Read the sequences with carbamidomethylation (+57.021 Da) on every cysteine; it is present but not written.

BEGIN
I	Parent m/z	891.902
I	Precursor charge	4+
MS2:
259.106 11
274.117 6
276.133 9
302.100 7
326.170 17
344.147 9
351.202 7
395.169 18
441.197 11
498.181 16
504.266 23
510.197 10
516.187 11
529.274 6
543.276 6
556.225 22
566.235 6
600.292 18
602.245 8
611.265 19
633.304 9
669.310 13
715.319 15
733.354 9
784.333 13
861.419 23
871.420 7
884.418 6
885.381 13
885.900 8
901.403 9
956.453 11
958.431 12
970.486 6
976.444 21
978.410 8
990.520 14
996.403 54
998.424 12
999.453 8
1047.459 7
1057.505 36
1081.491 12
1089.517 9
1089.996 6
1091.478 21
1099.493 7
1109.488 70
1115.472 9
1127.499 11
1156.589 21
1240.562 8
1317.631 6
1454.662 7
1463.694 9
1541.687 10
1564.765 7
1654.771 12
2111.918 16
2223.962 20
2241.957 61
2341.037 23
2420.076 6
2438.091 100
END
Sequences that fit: {"EPWDGKDGELPVEDDIDLSDVELDDLEKDEL with a sodium ion in place of a proton (+21.982 Da); the site is not settled": "low, 40%"}
Peak assignments: 302.100 = int DGE; 326.170 = int PVE; 344.147 = int VED; 395.169 = b3-H2O; 441.197 = int PVED; 504.266 = y4; 510.197 = b4-H2O; 556.225 = int PVEDD; 633.304 = y5; 669.310 = int PVEDDI; 861.419 = y7; 885.381 = b8; 958.431 = y8-H2O; 976.444 = y8; 996.403 = b9-H2O; 999.453 = y17²⁺; 1047.459 = b19-NH3²⁺; 1089.517 = y9; 1109.488 = b10-H2O; 1115.472 = b20-H2O²⁺; 1127.499 = b10; 1317.631 = y11; 1454.662 = y12; 1541.687 = y13; 1654.771 = y14; 2223.962 = y19-H2O; 2241.957 = y19; 2341.037 = y20; 2420.076 = y21-H2O; 2438.091 = y21

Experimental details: Taxon: Mus musculus. Islets (~100 per mouse) lysed in RIPA, ethanol-precipitated, reduced/alkylated (TCEP/CAA), trypsin digested; nanoLC on 50 cm C18 column, 180 min gradient, Q Exactive Plus, top-10 data-dependent HCD, triplicate injections. Sample conditions: strain: NOD; material: pancreatic islets. Enzymatic digestion was performed using trypsin. The peak lists were processed by MaxQuant, which moves fragments of known charge to their 1+ m/z.